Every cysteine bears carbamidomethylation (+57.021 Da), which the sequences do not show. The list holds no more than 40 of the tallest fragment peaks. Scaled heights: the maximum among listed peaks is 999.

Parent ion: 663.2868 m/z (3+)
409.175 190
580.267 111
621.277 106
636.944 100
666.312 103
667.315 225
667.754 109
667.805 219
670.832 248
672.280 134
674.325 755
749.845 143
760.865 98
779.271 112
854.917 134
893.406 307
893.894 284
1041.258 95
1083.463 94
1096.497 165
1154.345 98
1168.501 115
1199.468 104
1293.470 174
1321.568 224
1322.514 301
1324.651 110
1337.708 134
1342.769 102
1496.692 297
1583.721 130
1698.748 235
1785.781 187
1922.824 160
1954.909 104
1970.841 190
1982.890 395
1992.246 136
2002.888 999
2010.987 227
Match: SDSDSGTELGHHPGGPM(+15.99)YK
Estimated confidence: 0.90
Mods: oxidation on M17
Theoretical neutral mass: 1986.8378 Da
Backbone bonds with an ion: 6 of 18
Precursor neutral mass: 1986.839 Da
Ions assigned:
- 1096.497: y10
- 1496.692: y14
- 1583.721: y15
- 1698.748: y16
- 1785.781: y17
- 779.271: b8

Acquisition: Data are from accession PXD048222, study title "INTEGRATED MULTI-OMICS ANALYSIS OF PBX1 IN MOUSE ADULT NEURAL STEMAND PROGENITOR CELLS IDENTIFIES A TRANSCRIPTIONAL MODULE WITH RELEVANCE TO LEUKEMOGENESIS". The biological material was derived from Mus musculus. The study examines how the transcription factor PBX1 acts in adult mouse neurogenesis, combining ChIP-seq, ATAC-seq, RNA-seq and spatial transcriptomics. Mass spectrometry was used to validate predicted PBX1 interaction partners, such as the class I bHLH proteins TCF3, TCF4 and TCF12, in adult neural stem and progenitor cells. Digest: trypsin. Note that the instrument was timsTOF Pro 2. Peaks come from MaxQuant's processed lists, in which most multiply charged fragments are given as 1+.